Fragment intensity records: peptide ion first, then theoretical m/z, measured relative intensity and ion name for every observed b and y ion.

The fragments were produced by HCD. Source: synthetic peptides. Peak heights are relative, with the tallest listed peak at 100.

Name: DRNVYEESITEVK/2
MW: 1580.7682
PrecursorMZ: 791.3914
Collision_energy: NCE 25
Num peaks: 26
147.113 27 y1+
246.181 51 y2+
272.135 2 b2+
375.224 6 y3+
476.271 17 y4+
485.247 3 b4+
497.217 5 b8++
553.759 4 b9++
589.356 2 y5+
604.283 12 b10++
648.310 6 b5+
668.804 9 b11++
676.388 11 y6+
718.339 5 b12++
733.878 100 y12++
777.353 12 b6+
805.430 8 y7+
906.395 13 b7+
934.473 7 y8+
993.427 11 b8+
1097.536 9 y9+
1106.511 21 b9+
1207.559 9 b10+
1310.647 5 y11+
1336.602 64 b11+
1435.670 29 b12+

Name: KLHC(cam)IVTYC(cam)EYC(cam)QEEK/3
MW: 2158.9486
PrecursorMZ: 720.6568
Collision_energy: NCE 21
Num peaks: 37
147.113 18 y1+
276.155 15 y2+
326.684 4 b5++
376.218 41 b6++
379.245 12 b3+
405.198 12 y3+
426.742 50 b7++
428.679 16 y6++
493.200 5 y7++
508.273 74 b8++
533.257 18 y4+
539.276 4 b4+
573.216 61 y8++
588.289 100 b9++
652.360 11 b5+
652.810 96 b10++
654.747 43 y9++
693.287 56 y5+
705.271 35 y10++
734.342 53 b11++
751.428 37 b6+
754.805 11 y11++
814.357 25 b12++
852.476 34 b7+
856.351 82 y6+
878.386 20 b13++
891.363 5 y13++
942.908 25 b14++
959.892 11 y14++
985.393 89 y7+
1007.429 29 b15++
1015.539 33 b8+
1145.424 68 y8+
1175.570 10 b9+
1304.613 5 b10+
1308.487 22 y9+
1409.535 19 y10+

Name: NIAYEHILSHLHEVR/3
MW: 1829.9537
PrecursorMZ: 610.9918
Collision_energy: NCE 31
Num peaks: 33
175.119 13 y1+
228.134 50 b2+
270.648 4 y4++
274.187 30 y2+
299.171 22 b3+
327.190 4 y5++
395.720 4 y6++
403.230 10 y3+
439.236 5 y7++
462.235 2 b4+
495.778 6 y8++
521.272 1 b9++
540.289 31 y4+
552.320 10 y9++
589.801 1 b10++
620.849 40 y10++
646.343 3 b11++
653.373 16 y5+
685.370 19 y11++
766.902 33 y12++
779.394 1 b13++
790.432 14 y6+
802.421 100 y13++
841.420 1 b7+
858.963 2 y14++
877.464 27 y7+
954.504 1 b8+
990.548 40 y8+
1041.536 1 b9+
1103.632 14 y9+
1178.595 1 b10+
1240.691 3 y10+
1369.734 1 y11+

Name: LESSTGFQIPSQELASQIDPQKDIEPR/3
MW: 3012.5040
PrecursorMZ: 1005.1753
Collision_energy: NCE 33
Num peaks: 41
175.119 5 y1+
243.134 36 b2+
272.172 65 y2+
330.166 13 b3+
401.214 9 y3+
491.769 7 y8++
514.298 29 y4+
518.246 2 b5+
549.283 3 y9++
575.267 4 b6+
605.825 1 y10++
629.325 15 y5+
713.370 8 y12++
722.336 5 b7+
748.889 4 y13++
757.420 7 y6+
805.431 5 y14++
850.394 7 b8+
869.952 3 y15++
885.479 2 y7+
933.981 4 y16++
963.478 5 b9+
977.497 5 y17++
982.532 100 y8+
1026.024 96 y18++
1082.566 17 y19++
1097.559 19 y9+
1146.595 4 y20++
1147.563 3 b11+
1210.643 12 y10+
1220.129 3 y21++
1248.640 5 y22++
1250.614 1 b23++
1299.164 3 y23++
1338.701 7 y11+
1342.680 1 y24++
1386.196 3 y25++
1425.733 16 y12+
1496.770 11 y13+
1609.854 5 y14+
1738.897 2 y15+

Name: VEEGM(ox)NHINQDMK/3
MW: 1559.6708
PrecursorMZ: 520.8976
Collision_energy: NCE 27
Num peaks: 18
147.113 5 y1+
229.118 38 b2+
278.153 25 y2+
358.161 2 b3+
393.180 2 y3+
443.216 1 y7++
500.237 2 y8++
521.239 18 y4+
573.755 2 y9++
584.756 1 b10++
602.266 27 y10++
635.282 17 y5+
642.270 4 b11++
666.787 100 y11++
731.308 66 y12++
748.366 5 y6+
885.425 2 y7+
999.468 2 y8+